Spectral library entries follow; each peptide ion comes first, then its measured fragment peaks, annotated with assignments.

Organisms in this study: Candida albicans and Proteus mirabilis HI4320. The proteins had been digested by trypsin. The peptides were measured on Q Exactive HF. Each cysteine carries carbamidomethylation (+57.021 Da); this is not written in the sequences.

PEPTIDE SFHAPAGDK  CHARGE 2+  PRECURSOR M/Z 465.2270
120.081 34 F immonium
124.040 9
129.102 64 y1-18
130.086 42 y1-17
136.086 8
141.102 16 int. AP-28
144.081 7
147.113 43 y1
155.015 7
162.091 13
169.097 21 int. AP
175.119 13
181.109 39 int. HA-28
197.129 8
203.102 7
207.113 79 a2
209.104 68 int. HA
226.119 24 int. PAG
240.135 10 int. APA
244.129 8 y5^2
258.144 6
262.140 16 y2
267.116 26
285.134 15 int. FH
319.161 41 y3
341.146 40 int. PAGD
348.178 13 y7^2
354.156 48 b3-18
359.156 15
372.167 55 b3
384.167 6
390.198 25 y4
412.182 14
443.203 14 b4
469.238 13 y5-18
487.251 100 y5
540.280 11 y6-18
558.288 54 y6
611.328 10
695.348 11 y7
Reliability: 0.99

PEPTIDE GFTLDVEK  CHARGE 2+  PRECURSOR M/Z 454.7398
120.081 100 F immonium
129.103 24 y1-18
130.087 16 y1-17
132.082 6
136.076 11
147.113 19 y1
158.096 4
159.092 22
170.060 6
177.103 51 a2
185.165 30
187.107 7
187.144 17 int. TL-28
205.097 7 b2
207.113 6
215.139 5 int. TL
216.491 8
218.151 5
221.093 8
229.118 7 int. LD
230.130 7
258.145 12 y2-18
275.171 18
276.153 9 y2
292.129 6
330.167 17 int. TLD
375.225 9 y3
438.236 21
439.231 5
458.554 4
490.249 12 y4
509.273 13
510.828 4
576.025 4
603.323 7 y5
695.344 11
696.357 6
704.385 10 y6
Reliability: 0.99

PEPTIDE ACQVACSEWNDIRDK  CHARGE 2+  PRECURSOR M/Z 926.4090
133.043 17 C(cam) immonium
141.065 8
175.119 16
178.064 8
182.129 10
183.112 13
200.139 23 int. QV-28
204.080 23 a2
215.048 32
228.134 16 int. QV
232.074 95 b2
249.100 13
269.125 24
289.095 36 int. CQ
299.170 11 int. QVA
325.149 10
360.132 92 b3
388.164 14 int. CQV
403.229 24
414.180 9
418.239 23 y3
431.212 14
442.174 8 b4-17
459.200 29 b4
514.297 9 y4-17
530.235 9 b5
531.323 100 y4
646.351 10 y5
760.392 16 y6
882.437 10
946.469 35 y7
1075.524 14 y8
1162.545 31 y9
1265.526 10
1322.579 40 y10
1376.592 9 y11-17
1393.611 69 y11
1492.692 22 y12
1493.656 16
1620.730 9 y13
Reliability: 0.99